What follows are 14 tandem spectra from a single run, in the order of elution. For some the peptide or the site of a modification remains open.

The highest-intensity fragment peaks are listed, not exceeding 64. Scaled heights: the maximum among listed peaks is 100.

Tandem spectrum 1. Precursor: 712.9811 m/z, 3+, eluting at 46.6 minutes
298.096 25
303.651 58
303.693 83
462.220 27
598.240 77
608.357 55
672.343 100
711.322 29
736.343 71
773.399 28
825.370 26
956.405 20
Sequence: C[Carbamidomethyl]HGSGVINMDTQTPLGM[Oxidation]M[Oxidation]R, probability 90%
Error: -0.3 ppm
Explained intensity: 46%
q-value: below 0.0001
Explained peaks: 736.343 [y6], 298.096 [b2 +C[Carbamidomethyl]H], 598.240 [b6], 711.322 [b7 +I], 825.370 [b8 +N], 956.405 [b9 +M], 773.399 [y7-CH4SO]

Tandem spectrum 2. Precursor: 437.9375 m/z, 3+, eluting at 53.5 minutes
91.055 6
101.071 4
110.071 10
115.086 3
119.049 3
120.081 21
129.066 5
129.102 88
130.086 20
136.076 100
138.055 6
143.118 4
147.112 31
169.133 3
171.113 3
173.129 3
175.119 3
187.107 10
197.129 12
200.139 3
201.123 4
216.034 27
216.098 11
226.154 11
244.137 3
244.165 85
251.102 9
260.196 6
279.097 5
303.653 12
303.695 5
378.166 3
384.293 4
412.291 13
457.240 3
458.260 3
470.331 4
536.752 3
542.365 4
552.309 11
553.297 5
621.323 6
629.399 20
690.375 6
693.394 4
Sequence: QITNILSGIKPK, probability 90%
Error: -1.2 ppm
Explained intensity: 46%
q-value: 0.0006
Explained peaks: 147.112 [y1 +K], 244.165 [y2 +P], 542.365 [y5 +GIK], 629.399 [y6 +S], 457.240 [b4], 129.102 [y1-H2O], 130.086 [y1-NH3], 226.154 [y2-H2O], 552.309 [b5-H2O], 553.297 [b5-NH3], 101.071 [a1]

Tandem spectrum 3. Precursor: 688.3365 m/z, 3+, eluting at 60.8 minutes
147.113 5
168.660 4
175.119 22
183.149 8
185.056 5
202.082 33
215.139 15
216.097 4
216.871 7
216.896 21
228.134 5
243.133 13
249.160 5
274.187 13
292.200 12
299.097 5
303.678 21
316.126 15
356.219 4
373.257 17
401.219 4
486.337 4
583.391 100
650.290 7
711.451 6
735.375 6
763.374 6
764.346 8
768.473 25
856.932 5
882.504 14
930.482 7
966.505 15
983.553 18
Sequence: SNNLGGFEGGM[Oxidation]TNGQPIVVR, probability 99%
Error: -1.2 ppm
Explained intensity: 65%
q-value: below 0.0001
Explained peaks: 175.119 [y1 +R], 274.187 [y2 +V], 373.257 [y3 +V], 486.337 [y4 +I], 583.391 [y5 +P], 292.200 [y5^2], 711.451 [y6 +Q], 768.473 [y7 +G], 882.504 [y8 +N], 983.553 [y9 +T], 202.082 [b2 +SN], 316.126 [b3 +N], 185.056 [b2-NH3], 299.097 [b3-NH3], 216.097 [internal TN], 228.134 [internal NL]

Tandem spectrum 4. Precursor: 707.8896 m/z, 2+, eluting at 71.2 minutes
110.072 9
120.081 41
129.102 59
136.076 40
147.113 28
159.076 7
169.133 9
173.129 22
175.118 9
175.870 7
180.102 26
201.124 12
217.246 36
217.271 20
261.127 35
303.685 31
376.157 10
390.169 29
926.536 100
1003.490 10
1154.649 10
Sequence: IM[Oxidation]EVPVGQSLIGR, probability 90%
Error: -0.2 ppm
Explained intensity: 33%
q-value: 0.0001
Explained peaks: 175.118 [y1 +R], 926.536 [y9], 1154.649 [y11 +EV], 261.127 [b2 +IM[Oxidation]], 390.169 [b3 +E]

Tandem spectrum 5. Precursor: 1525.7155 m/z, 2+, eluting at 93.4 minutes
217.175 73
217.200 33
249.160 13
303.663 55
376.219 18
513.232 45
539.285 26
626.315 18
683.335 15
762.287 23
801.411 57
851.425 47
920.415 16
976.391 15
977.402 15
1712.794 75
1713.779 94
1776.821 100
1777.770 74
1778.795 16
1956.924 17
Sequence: IYEPASGAELGSVPAM[Oxidation]STEEVDYVYASAK, probability 60%
Explained peaks: 376.219 [y4], 539.285 [y5 +Y], 801.411 [y7 +YV], 1776.821 [y16], 1712.794 [y16-CH4SO], 249.160 [a2], 513.232 [internal PASGAE]

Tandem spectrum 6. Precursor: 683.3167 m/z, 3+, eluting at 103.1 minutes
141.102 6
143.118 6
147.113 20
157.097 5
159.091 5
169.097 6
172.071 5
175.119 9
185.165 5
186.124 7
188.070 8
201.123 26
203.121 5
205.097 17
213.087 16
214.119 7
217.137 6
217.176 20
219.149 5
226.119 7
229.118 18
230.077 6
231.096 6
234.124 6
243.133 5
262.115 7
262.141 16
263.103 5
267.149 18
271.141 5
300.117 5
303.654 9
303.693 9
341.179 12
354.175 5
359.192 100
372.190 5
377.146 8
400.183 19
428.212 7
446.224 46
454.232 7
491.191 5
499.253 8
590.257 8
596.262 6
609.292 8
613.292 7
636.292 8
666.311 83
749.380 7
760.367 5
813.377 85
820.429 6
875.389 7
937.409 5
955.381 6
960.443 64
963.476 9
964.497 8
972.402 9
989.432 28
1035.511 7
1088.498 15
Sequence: VEGNVNFDNVFFGYSPDK, probability 99%
Error: -2.0 ppm
Explained intensity: 75%
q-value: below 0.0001
Explained peaks: 147.113 [y1 +K], 262.141 [y2 +D], 359.192 [y3 +P], 446.224 [y4 +S], 609.292 [y5 +Y], 666.311 [y6 +G], 813.377 [y7 +F], 960.443 [y8 +F], 229.118 [b2 +VE], 400.183 [b4 +GN], 499.253 [b5 +V], 613.292 [b6 +N], 760.367 [b7 +F], 875.389 [b8 +D], 989.432 [b9 +N], 1088.498 [b10 +V], 341.179 [y3-H2O], 428.212 [y4-H2O], 596.262 [b6-NH3], 972.402 [b9-NH3], 201.123 [a2], 372.190 [a4], 172.071 [internal GN], 186.124 [internal NV-CO], 205.097 [internal FG], 213.087 [internal PD], 214.119 [internal NV], 230.077 [internal DN], 263.103 [internal FD], 271.141 [internal GNV], 300.117 [internal SPD], 377.146 [internal NFD], 491.191 [internal NFDN]

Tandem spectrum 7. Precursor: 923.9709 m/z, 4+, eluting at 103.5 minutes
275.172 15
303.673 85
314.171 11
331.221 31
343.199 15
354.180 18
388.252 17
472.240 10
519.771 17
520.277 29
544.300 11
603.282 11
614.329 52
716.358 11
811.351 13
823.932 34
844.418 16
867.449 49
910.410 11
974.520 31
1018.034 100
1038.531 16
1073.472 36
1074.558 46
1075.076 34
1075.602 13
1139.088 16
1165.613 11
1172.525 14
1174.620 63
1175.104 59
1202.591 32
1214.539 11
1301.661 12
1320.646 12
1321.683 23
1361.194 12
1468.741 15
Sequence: TQIEMLQEDGSIAELSTLSPLVHTLSGTTHGDRR, probability 90%
Error: +1.9 ppm
Explained intensity: 47%
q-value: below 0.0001
Explained peaks: 331.221 [y2 +RR], 823.932 [y15^2], 867.449 [y16^2 +S], 974.520 [y18^2 +TL], 1018.034 [y19^2 +S], 1074.558 [y20^2 +L], 1139.088 [y21^2 +E], 1174.620 [y22^2 +A], 343.199 [b3 +TQI], 472.240 [b4 +E], 603.282 [b5 +M], 716.358 [b6 +L], 844.418 [b7 +Q], 1320.646 [y12-NH3], 1165.613 [y22-H2O^2], 1214.539 [b11-H2O], 314.171 [internal IAE]
Apparently also in the isolation window: HISYLPQQAYVFSGSIM[Oxidation]DNLVLGAK/3 at m/z 923.14, with 275.172 [y3], 388.252 [y4], 614.329 [b5], 1038.531 [b9]

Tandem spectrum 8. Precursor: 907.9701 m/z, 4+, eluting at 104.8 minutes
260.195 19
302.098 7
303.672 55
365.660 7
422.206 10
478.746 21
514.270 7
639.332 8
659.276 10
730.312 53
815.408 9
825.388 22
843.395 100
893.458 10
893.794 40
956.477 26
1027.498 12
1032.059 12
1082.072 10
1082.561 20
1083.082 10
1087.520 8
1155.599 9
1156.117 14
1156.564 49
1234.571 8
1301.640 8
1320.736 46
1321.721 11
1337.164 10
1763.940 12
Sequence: HTAAYDALIAEYFTAQVGEEKPEKLTLTYDLK, probability 90%
Error: +4.5 ppm
Explained intensity: 65%
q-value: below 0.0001
Explained peaks: 260.195 [y2 +LK], 639.332 [y5 +TYD], 1320.736 [y11], 1763.940 [y15], 1082.072 [y19^2], 1155.599 [y20^2 +F], 1337.164 [y23^2 +AEY], 659.276 [b6], 730.312 [b7 +A], 365.660 [b7^2], 843.395 [b8 +L], 422.206 [b8^2], 956.477 [b9 +I], 478.746 [b9^2], 514.270 [b10^2 +A], 1156.564 [b11 +E], 825.388 [b8-H2O]

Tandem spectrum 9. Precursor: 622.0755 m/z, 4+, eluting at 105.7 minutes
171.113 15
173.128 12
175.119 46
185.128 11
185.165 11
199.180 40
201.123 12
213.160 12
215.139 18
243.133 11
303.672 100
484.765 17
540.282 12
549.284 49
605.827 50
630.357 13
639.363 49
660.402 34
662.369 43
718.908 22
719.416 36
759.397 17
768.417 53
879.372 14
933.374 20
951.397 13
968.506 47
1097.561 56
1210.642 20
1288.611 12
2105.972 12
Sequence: NGFVM[Oxidation]GEGAAVLILESLEHAQKR, probability 90%
Error: -2.7 ppm
Explained intensity: 71%
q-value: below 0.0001
Explained peaks: 175.119 [y1 +R], 639.363 [y5], 768.417 [y6 +E], 968.506 [y8 +SL], 484.765 [y8^2], 1097.561 [y9 +E], 549.284 [y9^2], 1210.642 [y10 +L], 605.827 [y10^2], 662.369 [y11^2 +I], 718.908 [y12^2 +L], 879.372 [b9], 540.282 [y9-H2O^2], 933.374 [b10-NH3], 171.113 [internal AV], 173.128 [internal SL-CO], 185.165 [internal VL-CO], 201.123 [internal SL], 213.160 [internal VL], 215.139 [internal LE-CO], 243.133 [internal LE], 719.416 [y12^2+i]

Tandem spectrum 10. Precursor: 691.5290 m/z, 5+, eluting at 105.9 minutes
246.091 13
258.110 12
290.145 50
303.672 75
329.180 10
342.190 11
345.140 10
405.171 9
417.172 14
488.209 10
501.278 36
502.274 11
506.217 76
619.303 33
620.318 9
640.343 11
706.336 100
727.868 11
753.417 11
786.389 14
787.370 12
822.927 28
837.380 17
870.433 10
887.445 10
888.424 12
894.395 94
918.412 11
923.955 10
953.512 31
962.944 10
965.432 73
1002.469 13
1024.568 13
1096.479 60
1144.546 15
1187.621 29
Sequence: IKTENPGFDAALNTVQSSQADAVMAGMSITDDR, probability 90%
Error: -2.9 ppm
Explained intensity: 64%
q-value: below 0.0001
Explained peaks: 290.145 [y2 +DR], 405.171 [y3 +D], 506.217 [y4 +T], 619.303 [y5 +I], 706.336 [y6 +S], 837.380 [y7 +M], 894.395 [y8 +G], 965.432 [y9 +A], 1096.479 [y10 +M], 342.190 [b6^2], 887.445 [b8 +GF], 1144.546 [b11 +DAA], 488.209 [y4-H2O], 870.433 [b8-NH3], 620.318 [b12-H2O^2], 727.868 [b14-H2O^2], 329.180 [internal LNT], 345.140 [internal TEN], 417.172 [internal PGFD]

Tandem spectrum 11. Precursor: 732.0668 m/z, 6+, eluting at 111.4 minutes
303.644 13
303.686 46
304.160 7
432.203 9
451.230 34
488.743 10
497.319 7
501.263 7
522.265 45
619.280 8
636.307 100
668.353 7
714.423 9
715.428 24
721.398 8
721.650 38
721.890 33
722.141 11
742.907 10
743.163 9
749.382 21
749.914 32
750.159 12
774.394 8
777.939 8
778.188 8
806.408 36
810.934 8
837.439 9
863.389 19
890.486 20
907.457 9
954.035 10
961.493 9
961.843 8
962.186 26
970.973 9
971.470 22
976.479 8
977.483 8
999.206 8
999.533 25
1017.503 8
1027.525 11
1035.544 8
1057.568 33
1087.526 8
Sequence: VRQIIEFGNPKPLLATEIPEREHVDLIMLGATGLNAFER, probability 90%
Error: +1.1 ppm
Explained intensity: 43%
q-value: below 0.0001
Explained peaks: 304.160 [y2 +ER], 451.230 [y3 +F], 522.265 [y4 +A], 636.307 [y5 +N], 749.382 [y6 +L], 806.408 [y7 +G], 907.457 [y8 +T], 810.934 [y15^2], 497.319 [b4], 1057.568 [b9], 954.035 [b17^2], 999.206 [b26^3], 619.280 [y5-NH3], 1017.503 [y10-H2O], 999.533 [b26^3+i]

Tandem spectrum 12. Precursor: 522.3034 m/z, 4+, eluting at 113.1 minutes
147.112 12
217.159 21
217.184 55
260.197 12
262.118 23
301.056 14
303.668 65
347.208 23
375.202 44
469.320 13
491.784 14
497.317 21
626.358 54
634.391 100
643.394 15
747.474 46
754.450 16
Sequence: RNLIEKIDDEIIGGFIIK, probability 90%
Error: +0.5 ppm
Explained intensity: 65%
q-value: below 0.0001
Explained peaks: 147.112 [y1 +K], 260.197 [y2 +I], 634.391 [y6], 747.474 [y7 +I], 497.317 [b4], 626.358 [b5 +E], 754.450 [b6 +K], 491.784 [b8^2 +ID], 469.320 [a4], 262.118 [internal GGF], 375.202 [internal IGGF]

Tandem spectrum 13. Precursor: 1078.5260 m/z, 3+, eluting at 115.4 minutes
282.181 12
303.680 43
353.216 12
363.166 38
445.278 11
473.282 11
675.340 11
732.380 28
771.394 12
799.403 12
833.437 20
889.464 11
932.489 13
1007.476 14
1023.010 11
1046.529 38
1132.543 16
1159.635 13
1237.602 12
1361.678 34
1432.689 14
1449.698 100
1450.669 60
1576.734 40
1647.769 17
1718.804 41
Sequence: LGQTNVADGTLSYFAVM[Oxidation]PDSNFTISDNLAR, probability 60%
Explained peaks: 473.282 [y4], 675.340 [y6 +SD], 889.464 [y8 +TI], 1237.602 [y11 +SNF], 1449.698 [y13 +PD], 799.403 [b8], 771.394 [y7-NH3], 1432.689 [y13-NH3], 1450.669 [b14-NH3], 363.166 [internal NFT]

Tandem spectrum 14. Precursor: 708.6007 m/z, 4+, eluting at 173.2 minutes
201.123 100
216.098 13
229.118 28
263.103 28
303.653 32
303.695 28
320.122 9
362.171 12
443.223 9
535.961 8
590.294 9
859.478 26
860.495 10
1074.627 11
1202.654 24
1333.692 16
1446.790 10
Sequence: DLFDVFDGFSQNLMETLAEAEALKK, probability 90%
Error: +0.1 ppm
Explained intensity: 76%
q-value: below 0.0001
Explained peaks: 859.478 [y8], 1202.654 [y11 +ETL], 1333.692 [y12 +M], 1446.790 [y13 +L], 229.118 [b2 +DL], 590.294 [b5 +FDV], 201.123 [a2], 216.098 [internal SQ], 263.103 [internal FD], 320.122 [internal FDG], 362.171 [internal FDV], 443.223 [internal SQNL]

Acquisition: Sample from Streptococcus mutans serotype C. Enzyme: trypsin. Analysis was carried out on Q Exactive HF.